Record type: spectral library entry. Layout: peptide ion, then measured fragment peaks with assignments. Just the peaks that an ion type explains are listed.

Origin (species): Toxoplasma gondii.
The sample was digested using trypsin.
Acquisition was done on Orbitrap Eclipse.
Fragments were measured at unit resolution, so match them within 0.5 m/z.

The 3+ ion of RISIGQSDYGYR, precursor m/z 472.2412
[136.07] 722 = Imm-Y
[175.18] 373 = y1
[264.24] 129 = b5++
[270.20] 107 = b2
[321.23] 109 = y2-NH3
[338.21] 85 = y2
[357.28] 528 = b3
[358.21] 162 = b3 isotope
[395.30] 549 = y3
[396.35] 196 = y3 isotope
[527.40] 571 = b5
[528.40] 178 = b5 isotope
[541.29] 86 = y4-NH3
[558.34] 1000 = y4
[559.46] 406 = y4 isotope
[655.45] 423 = b6
[656.48] 210 = b6 isotope
[673.39] 475 = y5
[674.34] 175 = y5 isotope
[760.45] 612 = y6
[761.45] 268 = y6 isotope
[857.54] 164 = b8
[858.54] 81 = b8 isotope
Probability correct: 0.99

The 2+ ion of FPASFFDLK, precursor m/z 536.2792
[86.06] 449 = Imm-L/I
[129.07] 225 = y1-H2O
[147.08] 252 = y1
[217.11] 260 = a2
[227.16] 94 = b2-H2O
[245.20] 217 = b2
[260.20] 670 = y2
[288.24] 64 = a3
[316.18] 81 = b3
[375.24] 114 = y3
[385.18] 71 = b4-H2O
[403.22] 77 = b4
[462.96] 1000 = y8++
[522.29] 210 = y4
[523.35] 52 = y4 isotope
[550.26] 69 = b5
[669.41] 130 = y5
[697.45] 65 = b6
[756.50] 555 = y6
[757.44] 218 = y6 isotope
[812.47] 109 = b7
[827.54] 709 = y7
[828.51] 386 = y7 isotope
[924.57] 251 = y8
[925.65] 160 = y8 isotope
Probability correct: 0.99

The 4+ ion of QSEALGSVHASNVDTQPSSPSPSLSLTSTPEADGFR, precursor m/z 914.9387
[327.22] 75 = b3-H2O
[345.22] 86 = b3
[379.27] 324 = y3
[396.31] 286 = y7++
[399.19] 164 = b4-NH3
[494.29] 90 = y4
[565.33] 188 = y5
[566.34] 75 = y5 isotope
[569.38] 144 = b6-NH3
[591.45] 96 = b12++
[789.71] 96 = y15++
[791.45] 1000 = y7
[792.45] 479 = y7 isotope
[892.52] 289 = y8
[893.48] 200 = y8 isotope
[909.41] 77 = b9
[939.59] 117 = b19-H2O++
[948.70] 81 = b19++
[979.61] 383 = y9
[1017.36] 120 = y20++
[1080.59] 526 = y10
[1081.60] 342 = y10 isotope
[1193.63] 106 = y11
[1280.72] 258 = y12 or b13
[1624.94] 113 = b16
[1625.87] 102 = b16 isotope
Probability correct: 0.99

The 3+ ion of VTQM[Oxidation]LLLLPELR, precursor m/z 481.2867
[175.16] 107 = y1
[257.80] 318 = y4++
[288.22] 250 = y2
[417.32] 125 = y3
[476.31] 116 = b4
[514.36] 1000 = y4
[515.35] 334 = y4 isotope
[589.41] 210 = b5
[590.39] 69 = b5 isotope
[627.40] 209 = y5
[628.32] 61 = y5 isotope
[702.43] 233 = b6
[703.41] 69 = b6 isotope
[740.51] 165 = y6
[741.51] 81 = y6 isotope
[815.50] 50 = b7
Probability correct: 0.99